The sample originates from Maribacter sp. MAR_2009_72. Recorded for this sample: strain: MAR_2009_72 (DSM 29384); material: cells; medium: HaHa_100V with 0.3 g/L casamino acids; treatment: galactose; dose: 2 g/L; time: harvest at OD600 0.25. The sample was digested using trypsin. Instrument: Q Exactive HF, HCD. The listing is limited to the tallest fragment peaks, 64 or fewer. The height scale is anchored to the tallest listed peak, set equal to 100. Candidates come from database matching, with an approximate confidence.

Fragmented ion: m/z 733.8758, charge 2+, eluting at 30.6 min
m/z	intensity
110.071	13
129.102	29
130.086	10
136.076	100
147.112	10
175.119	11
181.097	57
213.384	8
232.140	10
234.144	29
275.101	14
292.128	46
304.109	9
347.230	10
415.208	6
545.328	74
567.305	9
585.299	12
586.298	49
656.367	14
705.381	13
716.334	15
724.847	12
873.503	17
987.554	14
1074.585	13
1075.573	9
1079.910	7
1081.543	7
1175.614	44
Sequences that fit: {"YQTSNSLQPTISK": "99%"}
Molecular formula: C63H103N17O23
Bonds covered: 8 of 12
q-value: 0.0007
Measured neutral mass: 1465.737 Da
Order not fixed by the main ion series: Y1-Q2, S6-Q8, P9-T10
Ions assigned:
129.102 y1-H2O
130.086 y1-NH3
136.076 imm. Y
147.112 y1
234.144 y2
275.101 b2-NH3
292.128 b2
347.230 y3
545.328 y5
656.367 y6-NH3
873.503 y8
987.554 y9
1074.585 y10
1175.614 y11